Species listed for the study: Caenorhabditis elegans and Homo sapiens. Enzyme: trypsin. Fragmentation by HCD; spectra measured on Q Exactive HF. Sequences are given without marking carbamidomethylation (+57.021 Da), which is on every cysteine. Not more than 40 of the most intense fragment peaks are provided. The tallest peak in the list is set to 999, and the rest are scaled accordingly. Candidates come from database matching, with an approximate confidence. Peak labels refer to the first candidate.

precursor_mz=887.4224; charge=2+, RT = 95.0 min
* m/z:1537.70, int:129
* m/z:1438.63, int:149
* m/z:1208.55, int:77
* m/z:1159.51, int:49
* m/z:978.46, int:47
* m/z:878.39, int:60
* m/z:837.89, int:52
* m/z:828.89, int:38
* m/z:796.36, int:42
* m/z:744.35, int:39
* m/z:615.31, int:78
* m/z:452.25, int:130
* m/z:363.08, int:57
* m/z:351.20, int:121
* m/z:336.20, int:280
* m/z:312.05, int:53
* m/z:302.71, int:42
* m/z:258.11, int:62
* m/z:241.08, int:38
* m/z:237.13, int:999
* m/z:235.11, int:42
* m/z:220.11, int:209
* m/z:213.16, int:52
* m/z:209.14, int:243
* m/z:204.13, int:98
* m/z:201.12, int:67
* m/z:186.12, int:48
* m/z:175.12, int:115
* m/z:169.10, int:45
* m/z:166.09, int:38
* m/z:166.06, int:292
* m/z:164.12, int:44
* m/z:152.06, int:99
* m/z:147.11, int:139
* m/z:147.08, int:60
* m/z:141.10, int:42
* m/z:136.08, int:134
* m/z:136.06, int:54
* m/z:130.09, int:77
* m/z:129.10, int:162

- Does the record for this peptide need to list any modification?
  No modifications to list.

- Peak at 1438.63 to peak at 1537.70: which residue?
  The match is valine (V): gap 99.07, residue mass 99.07.

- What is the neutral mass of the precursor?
  1772.830 Da, from (m/z − 1.00728) × 2.

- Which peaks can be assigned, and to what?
  129.10 = y1-H2O | 130.09 = y1-NH3 | 136.08 = immonium Y | 147.11 = y1 | 186.12 = y2-H2O | 201.12 = int VT | 204.13 = y2 | 209.14 = a2 | 235.11 = int SF | 237.13 = b2 | 336.20 = b3 | 351.20 = y3 | 452.25 = y4 | 615.31 = y5 | 744.35 = y6 | 828.89 = y14-H2O^2 | 837.89 = y14^2 | 978.46 = y8 | 1159.51 = b10 | 1208.55 = y10 | 1438.63 = y12 | 1537.70 = y13

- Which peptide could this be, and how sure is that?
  {"VHVTETESFEYTFGK": 0.99}

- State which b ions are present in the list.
  b2, b3 and b10.

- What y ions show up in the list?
  y1, y2, y3, y4, y5, y6, y8, y10, y12, y13 and y14.

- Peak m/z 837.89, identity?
  The peak at m/z 837.89 belongs to y14^2, i.e. the last 14 residues (HVTETESFEYTFGK), charge 2+.